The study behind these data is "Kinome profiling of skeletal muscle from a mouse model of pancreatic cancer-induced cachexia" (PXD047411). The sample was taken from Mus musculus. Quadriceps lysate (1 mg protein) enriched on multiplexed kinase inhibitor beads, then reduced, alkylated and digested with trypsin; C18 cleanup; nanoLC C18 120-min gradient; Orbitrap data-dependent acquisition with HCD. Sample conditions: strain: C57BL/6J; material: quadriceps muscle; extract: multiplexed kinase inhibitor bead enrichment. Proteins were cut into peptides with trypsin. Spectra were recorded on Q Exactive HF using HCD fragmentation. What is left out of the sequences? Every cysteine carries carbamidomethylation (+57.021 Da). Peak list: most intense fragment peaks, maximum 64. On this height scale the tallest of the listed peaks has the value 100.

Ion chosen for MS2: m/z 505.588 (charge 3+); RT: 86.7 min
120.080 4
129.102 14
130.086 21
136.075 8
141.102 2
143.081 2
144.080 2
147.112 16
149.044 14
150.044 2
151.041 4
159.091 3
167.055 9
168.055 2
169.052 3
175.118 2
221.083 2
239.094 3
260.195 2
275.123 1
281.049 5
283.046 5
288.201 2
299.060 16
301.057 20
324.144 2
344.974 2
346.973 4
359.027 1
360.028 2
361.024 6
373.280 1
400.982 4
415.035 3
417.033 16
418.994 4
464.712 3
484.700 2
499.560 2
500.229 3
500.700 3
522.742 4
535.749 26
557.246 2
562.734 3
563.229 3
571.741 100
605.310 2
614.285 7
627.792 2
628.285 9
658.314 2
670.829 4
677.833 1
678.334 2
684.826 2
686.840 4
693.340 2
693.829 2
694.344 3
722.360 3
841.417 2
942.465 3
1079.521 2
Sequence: AAYLQGLNSADLLK, carrying a calcium ion in place of two protons (+37.947 Da) at an undetermined site
How sure: 40%
Fragment assignments: 129.10 y1-H2O; 130.09 y1-NH3; 136.08 imm Y; 143.08 b2; 147.11 y1; 260.20 y2; 373.28 y3; 605.31 y11++; 677.83 y12-H2O++; 678.33 y12-NH3++; 686.84 y12++; 722.36 y13++